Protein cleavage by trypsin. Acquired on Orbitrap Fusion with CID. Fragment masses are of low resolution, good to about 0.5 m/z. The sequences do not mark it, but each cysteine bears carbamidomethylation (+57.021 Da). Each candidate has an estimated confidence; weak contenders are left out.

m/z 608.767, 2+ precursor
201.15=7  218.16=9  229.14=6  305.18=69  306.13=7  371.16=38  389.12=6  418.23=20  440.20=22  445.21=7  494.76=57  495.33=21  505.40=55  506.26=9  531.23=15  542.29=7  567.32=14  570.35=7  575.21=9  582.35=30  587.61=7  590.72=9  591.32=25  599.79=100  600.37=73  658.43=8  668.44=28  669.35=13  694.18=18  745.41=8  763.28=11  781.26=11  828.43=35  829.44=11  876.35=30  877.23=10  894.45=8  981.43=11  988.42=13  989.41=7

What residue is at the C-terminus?
That is lysine (K).

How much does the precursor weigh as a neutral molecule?
With 1.00728 as the proton mass, (m/z − 1.00728) × 2 = 1215.519 Da.

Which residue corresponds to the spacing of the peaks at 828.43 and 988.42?
Delta = 159.99; match: cysteine (C) with carbamidomethylation (residue mass 160.03).

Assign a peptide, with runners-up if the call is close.
  EVCCYSISAK (firm)

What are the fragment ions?
218.16 [y2]; 305.18 [y3]; 418.23 [y4]; 505.40 [y5]; 668.44 [y6]; 828.43 [y7]; 988.42 [y8]; 494.76 [y8^2]; 229.14 [b2]; 389.12 [b3]; 371.16 [b3-H2O]; 531.23 [b4-H2O]; 694.18 [b5-H2O]; 781.26 [b6-H2O]; 894.45 [b7-H2O]; 981.43 [b8-H2O]; 599.79 [precursor-H2O^2]; 506.26 [y5 13C]; 669.35 [y6 13C]; 829.44 [y7 13C]; 989.41 [y8 13C]